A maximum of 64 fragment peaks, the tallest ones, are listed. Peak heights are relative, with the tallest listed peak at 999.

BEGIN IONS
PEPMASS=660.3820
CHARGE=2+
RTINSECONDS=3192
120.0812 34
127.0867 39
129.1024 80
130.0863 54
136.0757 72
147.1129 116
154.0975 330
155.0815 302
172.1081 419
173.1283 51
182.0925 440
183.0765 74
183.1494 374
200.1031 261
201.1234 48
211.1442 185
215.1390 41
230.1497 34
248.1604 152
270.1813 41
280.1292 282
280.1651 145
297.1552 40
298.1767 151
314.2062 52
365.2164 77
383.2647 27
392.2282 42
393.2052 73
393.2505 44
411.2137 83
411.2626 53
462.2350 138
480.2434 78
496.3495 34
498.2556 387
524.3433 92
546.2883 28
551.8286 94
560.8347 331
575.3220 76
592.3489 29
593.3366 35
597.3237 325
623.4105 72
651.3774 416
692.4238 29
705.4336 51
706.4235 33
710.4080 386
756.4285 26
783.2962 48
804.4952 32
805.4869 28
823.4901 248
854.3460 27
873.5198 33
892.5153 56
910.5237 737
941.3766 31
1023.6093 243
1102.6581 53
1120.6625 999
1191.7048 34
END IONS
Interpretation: QAPLSLLVSYTK
Confidence: 0.99
Modifications: none; Formula: C61H102N14O18; Calculated monoisotopic mass: 1318.7497 Da; Backbone bonds with an ion: 10 of 11; Source protein: Vitamin D-binding protein (GC, P02774); Measured neutral mass: 1318.749 Da; Residues the ladder does not order: S9-Y10
Fragment assignments: 1120.6625: y10 | 910.5237: y8 | 182.0925: b2-H2O | 172.1081: a2 | 651.3774: precursor-H2O++ | 498.2556: y4 | 710.4080: y6 | 183.1494: internal PL-CO | 560.8347: y10++ | 597.3237: y5 | 280.1292: b3-NH3 | 200.1031: b2 | 823.4901: y7 | 1023.6093: y9 | 211.1442: internal PL | 248.1604: y2 | 298.1767: internal PLS | 280.1651: internal PLS-H2O | 147.1129: y1 | 551.8286: y10-H2O++ | 524.3433: internal PLSLL | 129.1024: y1-H2O | 480.2434: b5-NH3 | 183.0765: b2-NH3 | 623.4105: internal PLSLLV | 136.0757: imm. Y | 892.5153: b9-NH3 | 130.0863: y1-NH3 | 1102.6581: y10-H2O | 411.2626: internal PLSL | 314.2062: internal LSL | 173.1283: internal LS-CO | 705.4336: b7-H2O | 201.1234: internal LS | 392.2282: b4-H2O | 297.1552: b3 | 230.1497: y2-H2O | 1191.7048: y11 | 804.4952: b8-H2O | 592.3489: b6-H2O | 805.4869: b8-NH3

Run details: The sample material stems from Homo sapiens. Fragmented by HCD.